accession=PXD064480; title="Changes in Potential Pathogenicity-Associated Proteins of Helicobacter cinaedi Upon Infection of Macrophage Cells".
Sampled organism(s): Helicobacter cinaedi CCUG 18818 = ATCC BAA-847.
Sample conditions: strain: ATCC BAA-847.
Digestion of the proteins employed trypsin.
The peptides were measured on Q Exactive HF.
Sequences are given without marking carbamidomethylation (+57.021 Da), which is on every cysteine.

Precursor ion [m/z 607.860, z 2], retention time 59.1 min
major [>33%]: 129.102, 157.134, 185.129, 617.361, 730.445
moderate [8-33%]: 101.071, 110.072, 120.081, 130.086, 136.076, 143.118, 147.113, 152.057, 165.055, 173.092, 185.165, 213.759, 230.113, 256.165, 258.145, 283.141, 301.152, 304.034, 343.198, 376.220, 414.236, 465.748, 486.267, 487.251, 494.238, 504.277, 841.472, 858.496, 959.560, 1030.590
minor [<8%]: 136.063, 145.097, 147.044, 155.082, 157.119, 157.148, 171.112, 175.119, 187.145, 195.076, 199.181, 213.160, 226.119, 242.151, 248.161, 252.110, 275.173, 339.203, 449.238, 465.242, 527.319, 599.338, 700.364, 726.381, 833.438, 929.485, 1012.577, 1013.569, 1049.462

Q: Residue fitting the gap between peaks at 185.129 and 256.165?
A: The gap amounts to 71.036; the matching residue is alanine (A) at residue mass 71.037.

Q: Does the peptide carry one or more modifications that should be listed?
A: No modification to report.

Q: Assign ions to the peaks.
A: 147.113 (y1), 275.173 (y2), 376.220 (y3), 504.277 (y4), 617.361 (y5), 730.445 (y6), 858.496 (y7), 959.560 (y8), 1030.590 (y9), 185.129 (b2), 256.165 (b3), 129.102 (y1-H2O), 130.086 (y1-NH3), 258.145 (y2-NH3), 486.267 (y4-H2O), 487.251 (y4-NH3), 841.472 (y7-NH3), 1012.577 (y9-H2O), 1013.569 (y9-NH3), 339.203 (b4-H2O), 157.134 (a2), 145.097 (internal AT-CO), 155.082 (internal AT-H2O), 173.092 (internal AT), 230.113 (internal TQ), 242.151 (internal QI), 283.141 (internal ATQ-H2O), 301.152 (internal ATQ), 343.198 (internal TQI), 414.236 (internal IATQ), 101.071 (imm Q)

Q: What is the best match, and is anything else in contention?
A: AIATQIIQTQK
Reliability: 99%

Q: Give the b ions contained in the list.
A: b2 and b3.